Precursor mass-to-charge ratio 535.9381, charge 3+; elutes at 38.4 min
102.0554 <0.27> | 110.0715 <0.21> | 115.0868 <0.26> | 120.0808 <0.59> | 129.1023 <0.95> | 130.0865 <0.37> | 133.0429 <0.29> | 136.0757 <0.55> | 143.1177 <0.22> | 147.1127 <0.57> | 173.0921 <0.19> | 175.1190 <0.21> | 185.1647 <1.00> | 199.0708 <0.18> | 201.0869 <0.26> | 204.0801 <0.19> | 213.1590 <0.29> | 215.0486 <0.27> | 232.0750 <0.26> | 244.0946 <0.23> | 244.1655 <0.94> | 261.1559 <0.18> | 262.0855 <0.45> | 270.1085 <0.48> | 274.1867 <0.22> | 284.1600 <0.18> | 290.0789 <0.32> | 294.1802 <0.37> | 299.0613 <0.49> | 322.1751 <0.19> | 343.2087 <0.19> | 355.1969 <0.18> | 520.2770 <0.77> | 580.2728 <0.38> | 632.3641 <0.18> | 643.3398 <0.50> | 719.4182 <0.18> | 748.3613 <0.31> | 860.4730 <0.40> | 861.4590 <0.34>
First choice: AC[+57.0215]EAVNELAKPEFK
Probability: 90%
Formula: C70H112N18O23S | Mass error: +3.5 ppm | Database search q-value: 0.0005 | Stretches of unproven order: A1-C2, E3-K10, P11-E12
Identified fragments:
102.0554: immonium E
120.0808: immonium F
129.1023: y(1)-H2O
130.0865: y(1)-NH3
133.0429: immonium C(cam)
147.1127: y(1)
204.0801: a(2)
232.0750: b(2)
294.1802: y(2)
355.1969: internal KPE
520.2770: y(4)

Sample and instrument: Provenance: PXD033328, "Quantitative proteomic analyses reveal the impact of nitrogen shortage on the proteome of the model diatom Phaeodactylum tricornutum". Sample origin: Phaeodactylum tricornutum. Sample conditions: strain: Pt1 CCMP2561; material: cells; time: 7 days. Proteolysis: trypsin. The fragmentation method was HCD, and the measurements were made on Q Exactive HF.